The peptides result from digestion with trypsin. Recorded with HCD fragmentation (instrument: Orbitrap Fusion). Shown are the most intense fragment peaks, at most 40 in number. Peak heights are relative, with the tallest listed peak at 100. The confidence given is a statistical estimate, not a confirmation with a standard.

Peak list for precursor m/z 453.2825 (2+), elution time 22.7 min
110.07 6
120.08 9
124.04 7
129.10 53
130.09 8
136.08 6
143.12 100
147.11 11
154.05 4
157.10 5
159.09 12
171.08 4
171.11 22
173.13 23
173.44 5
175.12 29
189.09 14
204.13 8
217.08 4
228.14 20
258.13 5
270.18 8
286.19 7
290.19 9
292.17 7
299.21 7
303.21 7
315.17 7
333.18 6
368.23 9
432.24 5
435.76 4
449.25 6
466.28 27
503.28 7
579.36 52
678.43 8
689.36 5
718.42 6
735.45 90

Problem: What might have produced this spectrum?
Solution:
- GIGVLYKR	99%

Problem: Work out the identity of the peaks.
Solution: y1 (175.12) | y2 (303.21) | y3 (466.28) | y4 (579.36) | y4++ (290.19) | y5 (678.43) | y6 (735.45) | y6++ (368.23) | b2 (171.11) | b3 (228.14) | y2-NH3 (286.19) | y3-NH3 (449.25) | y6-NH3 (718.42) | a2 (143.12) | int GV-CO (129.10) | int GV (157.10) | int IGV (270.18) | int YK (292.17) | immonium Y (136.08)

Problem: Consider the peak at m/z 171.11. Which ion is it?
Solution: m/z 171.11 is b2: the first 2 residues (GI), charge 1+.

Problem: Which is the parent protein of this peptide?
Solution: Cysteine desulfurase (nifS, D5RE20), residues 207 to 214.

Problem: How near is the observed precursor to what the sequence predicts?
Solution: Taking 453.2820 as the calculated m/z, the error equals +1.1 ppm.

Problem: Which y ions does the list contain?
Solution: y1, y2, y3, y4, y5 and y6.